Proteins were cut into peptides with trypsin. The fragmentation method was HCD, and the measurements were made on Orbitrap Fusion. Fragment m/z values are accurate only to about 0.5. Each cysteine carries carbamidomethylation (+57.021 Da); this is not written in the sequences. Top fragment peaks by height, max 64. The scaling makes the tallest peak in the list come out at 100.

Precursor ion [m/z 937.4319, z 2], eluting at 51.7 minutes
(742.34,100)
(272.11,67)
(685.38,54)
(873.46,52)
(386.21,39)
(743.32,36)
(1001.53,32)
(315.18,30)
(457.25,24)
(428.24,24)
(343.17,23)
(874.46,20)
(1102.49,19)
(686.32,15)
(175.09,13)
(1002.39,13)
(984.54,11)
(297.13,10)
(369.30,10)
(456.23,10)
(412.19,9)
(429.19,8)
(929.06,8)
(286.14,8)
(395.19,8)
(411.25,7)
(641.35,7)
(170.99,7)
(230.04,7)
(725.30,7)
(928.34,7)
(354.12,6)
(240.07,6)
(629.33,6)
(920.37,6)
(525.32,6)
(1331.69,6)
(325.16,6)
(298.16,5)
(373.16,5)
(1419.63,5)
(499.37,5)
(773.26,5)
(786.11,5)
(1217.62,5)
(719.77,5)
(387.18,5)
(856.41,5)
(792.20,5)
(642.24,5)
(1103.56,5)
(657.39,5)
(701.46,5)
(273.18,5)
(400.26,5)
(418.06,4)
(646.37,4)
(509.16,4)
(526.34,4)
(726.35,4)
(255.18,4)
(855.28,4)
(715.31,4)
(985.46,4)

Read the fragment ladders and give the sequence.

Charge 2+ and m/z 937.4319 put the neutral mass of the precursor at 1872.849 Da.

y ions: C-terminus first, starting mass water plus a proton (19.018):
y1 175.09: +156.07 = R
y2 272.11: +97.02 = P
y3 386.21: +114.10 = N
y4 457.25: +71.04 = A
y6 685.38: +228.13 = possibly D + L/I, or E + V, or M + P, or N + N
y7 742.34: +56.96 = G
y8 873.46: +131.12 = M
y9 1001.53: +128.07 = K/Q
y10 1102.49: +100.96 = T
y11 1217.62: +115.13 = D
y12 1331.69: +114.07 = N
Taking the last y ion from MH+ leaves 542.17 = residues not identified by this step

Start at 1.007 (a proton) and follow the b series from the N-terminus:
b2 170.99: +169.98 = possibly A + V, or G + L/I
b3 286.14: +115.15 = D
b4 343.17: +57.03 = G
b5 456.23: +113.06 = L/I
b7 657.39: +201.16 = possibly N + S

Between the cleavages of b 456.23 and y 1331.69, by the precursor mass: 86.94 = S

Combined: [169.98 Da]DGLSNDT(K/Q)MG[228.13 Da]ANPR. These steps give only the mass of each gap. L = Leu or Ile.

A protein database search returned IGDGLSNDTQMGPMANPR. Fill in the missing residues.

IG accounts for the 169.98 gap (calc. 170.106).
PM accounts for the 228.13 gap (calc. 228.093).
Peptide mass: 1872.846 Da (calculated).

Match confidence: 0.99
Peak assignments: y7 at 742.34, y2 at 272.11, y6 at 685.38, y8 at 873.46, y3 at 386.21, y7+i at 743.32, y9 at 1001.53, a4 at 315.18, y4 at 457.25, a5 at 428.24, b4 at 343.17, y8+i at 874.46, y10 at 1102.49, y6+i at 686.32, y1 at 175.09, y9+i at 1002.39, y9-17 or b10-17 at 984.54, b5 at 456.23, b3 at 286.14, b2 at 170.99, y7-17 at 725.30, a7 at 629.33, b6-18 at 525.32, y12 at 1331.69, b4-18 at 325.16, y11 at 1217.62, y3+i at 387.18, y10+i at 1103.56, b7 at 657.39, y2-17 at 255.18